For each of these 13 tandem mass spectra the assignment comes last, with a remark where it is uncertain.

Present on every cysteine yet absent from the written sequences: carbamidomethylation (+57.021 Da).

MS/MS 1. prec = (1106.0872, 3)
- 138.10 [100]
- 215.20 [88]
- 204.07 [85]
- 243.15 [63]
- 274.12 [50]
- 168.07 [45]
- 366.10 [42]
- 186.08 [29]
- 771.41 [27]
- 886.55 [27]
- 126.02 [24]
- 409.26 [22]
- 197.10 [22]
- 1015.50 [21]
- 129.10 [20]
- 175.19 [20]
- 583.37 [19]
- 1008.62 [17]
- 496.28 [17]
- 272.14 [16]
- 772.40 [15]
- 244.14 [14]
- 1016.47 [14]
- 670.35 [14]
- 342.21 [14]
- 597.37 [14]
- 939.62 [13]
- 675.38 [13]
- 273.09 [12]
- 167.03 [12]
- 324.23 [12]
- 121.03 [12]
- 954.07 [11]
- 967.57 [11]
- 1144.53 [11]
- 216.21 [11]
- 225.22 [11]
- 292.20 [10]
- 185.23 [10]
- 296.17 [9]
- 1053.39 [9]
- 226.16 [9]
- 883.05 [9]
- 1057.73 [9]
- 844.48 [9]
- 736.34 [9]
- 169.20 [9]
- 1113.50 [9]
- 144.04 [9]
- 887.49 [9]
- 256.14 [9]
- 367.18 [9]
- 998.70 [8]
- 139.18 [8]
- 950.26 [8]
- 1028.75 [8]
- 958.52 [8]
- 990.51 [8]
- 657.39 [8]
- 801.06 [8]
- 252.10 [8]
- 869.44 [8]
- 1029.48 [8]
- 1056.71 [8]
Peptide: not identified

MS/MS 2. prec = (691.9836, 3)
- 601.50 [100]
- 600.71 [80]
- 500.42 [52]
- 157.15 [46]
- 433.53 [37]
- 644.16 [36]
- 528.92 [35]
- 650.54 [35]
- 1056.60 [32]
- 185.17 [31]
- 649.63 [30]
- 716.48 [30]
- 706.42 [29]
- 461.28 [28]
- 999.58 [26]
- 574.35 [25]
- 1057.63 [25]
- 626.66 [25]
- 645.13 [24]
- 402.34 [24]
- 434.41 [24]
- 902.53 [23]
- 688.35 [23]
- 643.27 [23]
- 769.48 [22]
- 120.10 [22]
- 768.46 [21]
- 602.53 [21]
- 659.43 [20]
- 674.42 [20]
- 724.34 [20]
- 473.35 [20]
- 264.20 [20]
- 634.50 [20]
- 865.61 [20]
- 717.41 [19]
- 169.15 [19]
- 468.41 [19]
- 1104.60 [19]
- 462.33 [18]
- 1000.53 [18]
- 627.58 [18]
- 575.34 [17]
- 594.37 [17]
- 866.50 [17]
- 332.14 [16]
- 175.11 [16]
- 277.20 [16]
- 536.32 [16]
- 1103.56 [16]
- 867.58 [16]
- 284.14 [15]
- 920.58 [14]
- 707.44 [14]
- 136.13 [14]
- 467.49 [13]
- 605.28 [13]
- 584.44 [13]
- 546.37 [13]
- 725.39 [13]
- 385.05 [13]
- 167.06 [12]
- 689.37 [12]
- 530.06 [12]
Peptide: SPPGSGAST(+79.97)PVGPWDQAVQR (prob. 40%) / S(+79.97)PPGSGASTPVGPWDQAVQR (prob. 35%) / SPPGS(+79.97)GASTPVGPWDQAVQR (prob. 15%) / SPPGSGAS(+79.97)TPVGPWDQAVQR (prob. 10%)
The fragments leave the site open.
Source protein: Protein phosphatase Slingshot homolog 3 (SSH3, Q8TE77)
Ions assigned for the leading candidate: y1 at 175.11, y3 at 402.34, y4 at 473.35, y5 at 601.50, y6 at 716.48, y7 at 902.53, y8 at 999.58, y8++ at 500.42, y9 at 1056.60, y9++ at 528.92, b2 at 185.17, b3-H2O at 264.20, b7-H2O at 536.32, b9-H3PO4 at 724.34, b15-H3PO4++ at 688.35, a2 or y1-H2O at 157.15, parent-H3PO4+++ at 659.43, y5 13C at 602.53, y9 13C at 1057.63

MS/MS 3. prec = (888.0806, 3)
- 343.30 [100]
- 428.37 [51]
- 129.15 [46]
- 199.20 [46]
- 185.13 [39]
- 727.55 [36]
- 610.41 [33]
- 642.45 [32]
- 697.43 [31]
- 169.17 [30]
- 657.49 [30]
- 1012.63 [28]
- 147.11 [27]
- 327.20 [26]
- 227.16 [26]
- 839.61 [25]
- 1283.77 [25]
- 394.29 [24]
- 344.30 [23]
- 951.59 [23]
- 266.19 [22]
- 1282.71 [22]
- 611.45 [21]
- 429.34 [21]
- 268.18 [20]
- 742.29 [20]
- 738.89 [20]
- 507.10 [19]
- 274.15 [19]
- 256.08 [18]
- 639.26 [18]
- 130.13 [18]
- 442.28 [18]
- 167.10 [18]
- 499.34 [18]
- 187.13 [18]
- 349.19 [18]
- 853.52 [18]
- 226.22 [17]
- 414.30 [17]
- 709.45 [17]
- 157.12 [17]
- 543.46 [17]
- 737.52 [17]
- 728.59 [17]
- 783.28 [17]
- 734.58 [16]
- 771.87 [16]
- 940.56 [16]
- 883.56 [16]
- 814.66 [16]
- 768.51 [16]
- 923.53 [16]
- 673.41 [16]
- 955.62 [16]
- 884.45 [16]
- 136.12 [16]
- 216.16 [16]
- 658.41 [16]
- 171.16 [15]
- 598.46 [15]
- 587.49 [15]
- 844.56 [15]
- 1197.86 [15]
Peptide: no reliable match

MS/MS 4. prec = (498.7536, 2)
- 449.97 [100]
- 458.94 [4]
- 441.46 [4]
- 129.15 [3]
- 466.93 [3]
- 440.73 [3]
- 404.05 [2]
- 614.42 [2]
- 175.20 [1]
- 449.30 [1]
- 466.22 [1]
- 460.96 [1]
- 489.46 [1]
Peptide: no peptide assigned

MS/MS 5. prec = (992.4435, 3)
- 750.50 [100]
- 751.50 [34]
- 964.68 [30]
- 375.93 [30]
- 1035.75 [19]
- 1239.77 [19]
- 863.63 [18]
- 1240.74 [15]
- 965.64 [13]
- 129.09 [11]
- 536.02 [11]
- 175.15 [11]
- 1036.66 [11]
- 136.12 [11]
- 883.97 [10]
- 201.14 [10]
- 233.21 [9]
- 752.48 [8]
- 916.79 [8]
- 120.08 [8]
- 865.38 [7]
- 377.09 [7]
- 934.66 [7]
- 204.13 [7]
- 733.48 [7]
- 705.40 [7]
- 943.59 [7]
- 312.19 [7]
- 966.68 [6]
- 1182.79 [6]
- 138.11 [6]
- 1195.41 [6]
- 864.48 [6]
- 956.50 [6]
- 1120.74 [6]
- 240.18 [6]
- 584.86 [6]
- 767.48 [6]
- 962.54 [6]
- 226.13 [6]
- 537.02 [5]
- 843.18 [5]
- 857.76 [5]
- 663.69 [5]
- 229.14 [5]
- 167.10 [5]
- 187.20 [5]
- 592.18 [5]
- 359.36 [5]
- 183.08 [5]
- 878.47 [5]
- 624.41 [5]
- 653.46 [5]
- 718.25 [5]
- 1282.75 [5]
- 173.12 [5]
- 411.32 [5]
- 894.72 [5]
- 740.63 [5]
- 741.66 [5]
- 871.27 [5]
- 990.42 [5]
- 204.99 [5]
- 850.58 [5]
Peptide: LDPYDS(+79.97)SEDDKEYVGFATLPNQVHR (prob. 45%) / LDPYDSS(+79.97)EDDKEYVGFATLPNQVHR (prob. 45%) / LDPY(+79.97)DSSEDDKEYVGFATLPNQVHR (prob. 10%)
The fragments leave the site open.
Source protein: Septin-4 (SEPTIN4, O43236)
Ions assigned for the leading candidate: y1 at 175.15, y2 at 312.19, y3 at 411.32, y5 at 653.46, y6 at 750.50, y6++ at 375.93, y7 at 863.63, y8 at 964.68, y9 at 1035.75, y10 at 1182.79, y11 at 1239.77, b2 at 229.14, y6-NH3 at 733.48, y21-H3PO4++ at 1195.41, b11-H3PO4++ at 624.41, a2 at 201.14, y23-H3PO4+++ or y22+++ at 883.97, immonium Y at 136.12, y7 13C at 864.48, y8 13C at 965.64, y9 13C at 1036.66, y11 13C at 1240.74

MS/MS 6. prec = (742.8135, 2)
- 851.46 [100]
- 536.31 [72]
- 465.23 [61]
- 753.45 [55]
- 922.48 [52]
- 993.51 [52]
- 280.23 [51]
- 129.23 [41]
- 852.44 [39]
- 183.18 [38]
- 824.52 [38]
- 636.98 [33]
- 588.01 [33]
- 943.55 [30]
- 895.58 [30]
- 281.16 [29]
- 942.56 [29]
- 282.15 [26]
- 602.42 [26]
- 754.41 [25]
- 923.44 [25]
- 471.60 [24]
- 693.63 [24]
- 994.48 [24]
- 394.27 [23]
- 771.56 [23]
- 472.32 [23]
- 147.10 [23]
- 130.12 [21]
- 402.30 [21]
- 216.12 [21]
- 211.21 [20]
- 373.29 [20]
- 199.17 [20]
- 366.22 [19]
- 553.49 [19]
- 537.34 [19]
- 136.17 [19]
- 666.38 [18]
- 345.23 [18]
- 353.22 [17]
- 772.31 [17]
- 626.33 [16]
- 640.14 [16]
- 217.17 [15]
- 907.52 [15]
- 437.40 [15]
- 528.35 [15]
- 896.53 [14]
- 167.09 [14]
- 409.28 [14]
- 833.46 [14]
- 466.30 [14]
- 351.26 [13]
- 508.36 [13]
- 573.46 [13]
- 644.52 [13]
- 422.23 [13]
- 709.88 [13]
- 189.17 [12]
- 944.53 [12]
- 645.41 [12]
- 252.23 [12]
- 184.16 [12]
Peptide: GGS(+79.97)PLAAPQGGS(+79.97)PTK (prob. 98%)
Bonds covered: 8 of 14
Source protein: Catenin delta-2 (CTNND2, Q9UQB3)
Ions assigned: y1 at 147.10, y3 at 345.23, y6 at 626.33, y7 at 754.41, y8 at 851.46, y9 at 922.48, y10 at 993.51, y12++ at 602.42, b3 at 282.15, y1-H2O at 129.23, y6-H3PO4 at 528.35, y8-H3PO4 at 753.45, y8-H2O at 833.46, y9-H3PO4 at 824.52, y10-H3PO4 at 895.58, y13-H3PO4++ at 636.98, b5-H3PO4 at 394.27, b6-H3PO4 at 465.23, b7-H3PO4 at 536.31, a4 at 351.26, b6-H3PO4 13C at 466.30, b7-H3PO4 13C at 537.34, y8 13C at 852.44, y10-H3PO4 13C at 896.53, y9 13C at 923.44, y10 13C at 994.48

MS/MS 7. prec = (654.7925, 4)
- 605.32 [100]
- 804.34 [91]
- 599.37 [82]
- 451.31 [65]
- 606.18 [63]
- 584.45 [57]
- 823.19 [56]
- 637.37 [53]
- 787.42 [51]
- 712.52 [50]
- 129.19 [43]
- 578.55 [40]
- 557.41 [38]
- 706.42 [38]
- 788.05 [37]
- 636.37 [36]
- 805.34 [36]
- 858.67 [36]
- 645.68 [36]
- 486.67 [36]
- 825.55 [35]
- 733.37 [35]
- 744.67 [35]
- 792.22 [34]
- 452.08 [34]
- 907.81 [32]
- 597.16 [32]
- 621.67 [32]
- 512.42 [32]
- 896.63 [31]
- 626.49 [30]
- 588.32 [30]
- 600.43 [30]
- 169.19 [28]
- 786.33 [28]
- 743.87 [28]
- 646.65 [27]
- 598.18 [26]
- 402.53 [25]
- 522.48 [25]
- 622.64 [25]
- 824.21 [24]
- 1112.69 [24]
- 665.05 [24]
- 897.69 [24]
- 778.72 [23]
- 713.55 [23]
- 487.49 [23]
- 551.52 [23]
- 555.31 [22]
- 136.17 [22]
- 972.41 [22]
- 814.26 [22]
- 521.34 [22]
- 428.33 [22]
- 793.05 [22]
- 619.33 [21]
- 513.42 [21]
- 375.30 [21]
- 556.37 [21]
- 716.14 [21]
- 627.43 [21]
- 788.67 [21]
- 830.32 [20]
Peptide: DTHS(+79.97)PDAPAASGTSESEALISHLDK (prob. 85%) / DT(+79.97)HSPDAPAASGTSESEALISHLDK (prob. 10%)
The fragments leave the site open.
Bonds covered: 14 of 24
Source protein: Protein prune homolog 2 (PRUNE2, Q8WUY3)
Ions assigned for the leading candidate: y3 at 375.30, y4 at 512.42, y5 at 599.37, y6 at 712.52, y7 at 825.55, y8 at 896.63, y10 at 1112.69, y12++ at 665.05, y15++ at 787.42, y16++ at 823.19, y17++ at 858.67, y18+++ at 605.32, b4 at 521.34, b6 at 733.37, b7 at 804.34, b8++ at 451.31, b9 at 972.41, b9++ at 486.67, b10++ at 522.48, y1-H2O at 129.19, b7-H2O at 786.33, b8-H3PO4++ or b7++ at 402.53, b7-H3PO4 or y13-H2O++ at 706.42, y14++ or b15-H2O++ at 743.87, y5 13C at 600.43, y6 13C at 713.55, b7 13C at 805.34

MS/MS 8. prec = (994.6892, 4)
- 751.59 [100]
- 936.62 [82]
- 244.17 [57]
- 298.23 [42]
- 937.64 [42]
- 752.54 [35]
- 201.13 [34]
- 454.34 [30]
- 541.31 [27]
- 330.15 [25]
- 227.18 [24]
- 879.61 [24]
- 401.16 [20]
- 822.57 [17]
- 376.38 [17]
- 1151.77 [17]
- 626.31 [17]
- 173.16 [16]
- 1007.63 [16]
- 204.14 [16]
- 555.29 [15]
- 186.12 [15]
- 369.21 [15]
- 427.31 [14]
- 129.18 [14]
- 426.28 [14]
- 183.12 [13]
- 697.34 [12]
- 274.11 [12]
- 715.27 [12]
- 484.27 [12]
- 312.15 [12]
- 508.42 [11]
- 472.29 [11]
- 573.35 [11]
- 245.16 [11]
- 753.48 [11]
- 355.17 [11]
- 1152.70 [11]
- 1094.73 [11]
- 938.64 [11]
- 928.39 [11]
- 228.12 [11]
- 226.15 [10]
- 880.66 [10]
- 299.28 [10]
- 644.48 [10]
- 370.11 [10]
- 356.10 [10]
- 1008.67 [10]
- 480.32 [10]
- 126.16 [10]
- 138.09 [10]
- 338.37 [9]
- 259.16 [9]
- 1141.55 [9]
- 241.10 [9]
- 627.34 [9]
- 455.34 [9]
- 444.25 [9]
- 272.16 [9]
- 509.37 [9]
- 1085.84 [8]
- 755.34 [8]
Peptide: none found

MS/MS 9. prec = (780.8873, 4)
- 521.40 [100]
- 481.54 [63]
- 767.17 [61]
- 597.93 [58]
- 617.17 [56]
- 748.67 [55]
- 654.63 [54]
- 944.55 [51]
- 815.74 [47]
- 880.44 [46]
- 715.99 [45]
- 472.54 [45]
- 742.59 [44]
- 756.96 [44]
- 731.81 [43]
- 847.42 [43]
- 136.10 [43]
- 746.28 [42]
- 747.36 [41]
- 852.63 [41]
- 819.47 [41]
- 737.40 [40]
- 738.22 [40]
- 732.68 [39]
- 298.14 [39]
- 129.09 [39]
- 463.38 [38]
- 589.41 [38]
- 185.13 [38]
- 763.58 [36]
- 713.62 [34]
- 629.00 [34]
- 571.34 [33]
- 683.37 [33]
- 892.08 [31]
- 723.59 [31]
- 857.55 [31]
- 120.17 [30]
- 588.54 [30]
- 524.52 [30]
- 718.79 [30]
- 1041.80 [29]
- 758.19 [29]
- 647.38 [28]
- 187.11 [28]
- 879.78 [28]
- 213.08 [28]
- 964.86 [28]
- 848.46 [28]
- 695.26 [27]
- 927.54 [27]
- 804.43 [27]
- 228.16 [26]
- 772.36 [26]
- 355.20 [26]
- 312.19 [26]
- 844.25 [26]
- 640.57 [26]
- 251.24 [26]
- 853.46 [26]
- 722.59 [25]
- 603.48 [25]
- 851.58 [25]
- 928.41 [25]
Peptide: no confident match

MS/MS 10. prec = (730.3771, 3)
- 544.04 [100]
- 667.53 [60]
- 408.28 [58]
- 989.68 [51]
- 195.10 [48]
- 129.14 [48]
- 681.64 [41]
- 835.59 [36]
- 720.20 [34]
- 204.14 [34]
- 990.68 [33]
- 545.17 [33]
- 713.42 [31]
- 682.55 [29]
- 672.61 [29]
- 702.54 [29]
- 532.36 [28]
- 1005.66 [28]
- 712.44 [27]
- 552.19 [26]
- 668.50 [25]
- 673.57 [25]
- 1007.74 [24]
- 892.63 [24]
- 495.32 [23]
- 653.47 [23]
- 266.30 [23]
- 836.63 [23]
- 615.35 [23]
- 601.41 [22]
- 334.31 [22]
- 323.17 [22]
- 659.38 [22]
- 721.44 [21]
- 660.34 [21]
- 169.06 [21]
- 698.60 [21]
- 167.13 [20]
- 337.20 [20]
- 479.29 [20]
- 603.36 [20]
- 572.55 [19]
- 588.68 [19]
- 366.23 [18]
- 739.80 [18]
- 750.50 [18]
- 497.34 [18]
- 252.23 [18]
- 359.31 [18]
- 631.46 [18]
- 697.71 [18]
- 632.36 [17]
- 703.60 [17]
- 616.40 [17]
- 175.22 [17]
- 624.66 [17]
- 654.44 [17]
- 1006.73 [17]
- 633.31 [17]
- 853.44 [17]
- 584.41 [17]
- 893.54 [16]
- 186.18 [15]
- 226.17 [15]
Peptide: no peptide assigned

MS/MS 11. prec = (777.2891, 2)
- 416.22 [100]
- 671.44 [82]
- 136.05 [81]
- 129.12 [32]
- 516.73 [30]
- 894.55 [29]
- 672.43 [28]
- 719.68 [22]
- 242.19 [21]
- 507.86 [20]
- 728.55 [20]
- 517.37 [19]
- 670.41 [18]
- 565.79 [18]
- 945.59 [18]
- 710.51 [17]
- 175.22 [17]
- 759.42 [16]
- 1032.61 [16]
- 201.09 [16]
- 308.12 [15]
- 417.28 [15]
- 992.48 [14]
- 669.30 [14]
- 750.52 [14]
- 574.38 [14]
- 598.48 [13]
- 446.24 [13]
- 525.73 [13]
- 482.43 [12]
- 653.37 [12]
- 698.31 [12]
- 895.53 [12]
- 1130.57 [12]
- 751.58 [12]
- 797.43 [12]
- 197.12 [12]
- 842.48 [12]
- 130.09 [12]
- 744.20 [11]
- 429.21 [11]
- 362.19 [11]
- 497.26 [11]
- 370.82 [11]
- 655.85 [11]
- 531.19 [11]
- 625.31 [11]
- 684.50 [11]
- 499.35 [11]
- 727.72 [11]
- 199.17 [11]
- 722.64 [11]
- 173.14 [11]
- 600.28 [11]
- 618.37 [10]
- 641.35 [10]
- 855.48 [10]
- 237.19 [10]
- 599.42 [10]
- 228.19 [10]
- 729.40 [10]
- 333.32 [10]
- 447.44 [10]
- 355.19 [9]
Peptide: SGYSS(+79.97)PGS(+79.97)PGTPGSR (prob. 85%) / SGYS(+79.97)SPGS(+79.97)PGTPGSR (prob. 5%)
The fragments leave the site open.
Bonds covered: 7 of 14
Source protein: Microtubule-associated protein tau (MAPT, P10636)
Ions assigned for the leading candidate: y1 at 175.22, y4 at 416.22, y5 at 517.37, y6 at 574.38, y7 at 671.44, y10 at 992.48, b3 at 308.12, y5-H2O at 499.35, y7-H2O at 653.37, y9-H3PO4 at 797.43, y10-H3PO4 at 894.55, b6-H2O at 641.35, b7-H3PO4 at 618.37, b7-H2O at 698.31, parent-H3PO4++ at 728.55, immonium Y at 136.05, y4 13C at 417.28, y7 13C at 672.43

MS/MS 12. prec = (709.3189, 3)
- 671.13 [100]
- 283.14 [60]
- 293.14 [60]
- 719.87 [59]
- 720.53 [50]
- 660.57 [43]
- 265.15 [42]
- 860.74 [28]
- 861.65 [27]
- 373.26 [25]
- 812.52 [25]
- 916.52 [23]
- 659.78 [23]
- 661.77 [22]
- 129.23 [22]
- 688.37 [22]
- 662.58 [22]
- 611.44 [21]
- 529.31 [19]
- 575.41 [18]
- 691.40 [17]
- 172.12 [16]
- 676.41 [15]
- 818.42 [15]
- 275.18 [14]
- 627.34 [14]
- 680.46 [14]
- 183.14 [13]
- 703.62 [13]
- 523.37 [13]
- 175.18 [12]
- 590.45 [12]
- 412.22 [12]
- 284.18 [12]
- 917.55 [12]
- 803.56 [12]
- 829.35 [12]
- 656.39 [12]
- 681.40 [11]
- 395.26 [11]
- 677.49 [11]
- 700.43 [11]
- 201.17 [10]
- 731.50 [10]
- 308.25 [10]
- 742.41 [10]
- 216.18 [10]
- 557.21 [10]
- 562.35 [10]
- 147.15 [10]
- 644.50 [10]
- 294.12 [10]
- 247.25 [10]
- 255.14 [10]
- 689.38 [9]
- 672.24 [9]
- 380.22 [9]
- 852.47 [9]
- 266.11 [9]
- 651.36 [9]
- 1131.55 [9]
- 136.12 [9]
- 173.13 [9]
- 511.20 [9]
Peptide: EYIPGQPPLSQSSDSS(+79.97)PTR (prob. 85%) / EYIPGQPPLSQSSDS(+79.97)SPTR (prob. 10%)
The fragments leave the site open.
Bonds covered: 10 of 18
Source protein: Bifunctional glutamate/proline--tRNA ligase (EPRS1, P07814)
Ions assigned for the leading candidate: y1 at 175.18, y3 at 373.26, y5 at 627.34, y6 at 742.41, y7 at 829.35, y8 at 916.52, y10 at 1131.55, y13++ at 719.87, y15++ at 812.52, b2 at 293.14, b6 at 688.37, y5-H3PO4 at 529.31, y7-H3PO4 at 731.50, y8-H3PO4 at 818.42, b2-H2O at 275.18, a2 at 265.15, y12++ or y13-H3PO4++ at 671.13, parent-H2O+++ at 703.62, immonium Y at 136.12, b6 13C at 689.38

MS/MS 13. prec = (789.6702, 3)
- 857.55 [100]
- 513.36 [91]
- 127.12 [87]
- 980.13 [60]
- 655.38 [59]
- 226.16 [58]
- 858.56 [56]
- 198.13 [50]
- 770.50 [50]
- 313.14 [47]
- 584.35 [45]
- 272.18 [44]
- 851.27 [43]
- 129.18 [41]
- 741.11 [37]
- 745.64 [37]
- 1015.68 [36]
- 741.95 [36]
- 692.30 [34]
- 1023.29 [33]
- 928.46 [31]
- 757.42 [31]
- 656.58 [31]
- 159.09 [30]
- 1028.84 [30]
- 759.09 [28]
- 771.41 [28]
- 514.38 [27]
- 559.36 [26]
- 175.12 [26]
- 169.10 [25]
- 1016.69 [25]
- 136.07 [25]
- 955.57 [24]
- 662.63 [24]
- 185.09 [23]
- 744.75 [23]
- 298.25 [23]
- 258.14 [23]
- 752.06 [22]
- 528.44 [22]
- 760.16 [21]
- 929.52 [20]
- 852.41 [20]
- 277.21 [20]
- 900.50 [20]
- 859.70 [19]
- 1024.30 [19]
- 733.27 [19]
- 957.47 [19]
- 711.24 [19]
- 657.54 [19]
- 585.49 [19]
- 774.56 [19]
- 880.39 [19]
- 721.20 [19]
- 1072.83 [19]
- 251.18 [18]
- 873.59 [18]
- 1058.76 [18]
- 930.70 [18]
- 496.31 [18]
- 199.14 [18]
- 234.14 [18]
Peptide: no confident match

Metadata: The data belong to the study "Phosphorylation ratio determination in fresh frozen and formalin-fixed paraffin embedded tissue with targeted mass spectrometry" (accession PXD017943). The sample is from Homo sapiens. Data acquired on Orbitrap Fusion Lumos. Fragment masses are of low resolution, good to about 0.5 m/z.